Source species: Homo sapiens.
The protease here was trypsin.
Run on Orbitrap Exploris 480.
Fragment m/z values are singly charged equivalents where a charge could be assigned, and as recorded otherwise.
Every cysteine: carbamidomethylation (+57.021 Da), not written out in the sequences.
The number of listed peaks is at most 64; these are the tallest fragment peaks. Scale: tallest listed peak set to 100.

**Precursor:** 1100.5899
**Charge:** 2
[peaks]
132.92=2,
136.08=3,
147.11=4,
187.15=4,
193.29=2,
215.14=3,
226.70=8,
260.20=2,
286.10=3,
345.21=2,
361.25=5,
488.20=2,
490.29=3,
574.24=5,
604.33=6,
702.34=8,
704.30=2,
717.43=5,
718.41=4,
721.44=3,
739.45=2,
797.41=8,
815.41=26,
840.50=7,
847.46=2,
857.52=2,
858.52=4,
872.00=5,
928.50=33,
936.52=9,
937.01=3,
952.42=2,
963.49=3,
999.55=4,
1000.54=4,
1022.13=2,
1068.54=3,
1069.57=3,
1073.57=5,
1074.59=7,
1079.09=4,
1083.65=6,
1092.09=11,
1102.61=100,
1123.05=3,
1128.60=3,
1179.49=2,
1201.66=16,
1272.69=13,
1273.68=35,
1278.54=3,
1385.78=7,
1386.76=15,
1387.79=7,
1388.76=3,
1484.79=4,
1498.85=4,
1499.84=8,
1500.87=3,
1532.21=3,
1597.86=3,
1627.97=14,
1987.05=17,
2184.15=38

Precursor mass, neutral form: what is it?
2199.165 Da [(m/z − 1.00728) × 2].

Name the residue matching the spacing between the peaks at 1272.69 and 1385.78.
The gap equals 113.09 and corresponds to leucine or isoleucine (L/I), which has a residue mass of 113.08.

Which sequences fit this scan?
TIDEDKLIAQNLELNETIK (99%)

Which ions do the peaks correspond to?
147.11,y1
187.15,a2
215.14,b2
361.25,y3
488.20,int(DEDK)
490.29,y4
574.24,b5
604.33,y5
702.34,b6
717.43,y6
797.41,b7-H2O
815.41,b7
928.50,b8
999.55,b9
1073.57,y9
1092.09,precursor-NH3(2+)
1201.66,y10
1272.69,y11
1385.78,y12
1498.85,y13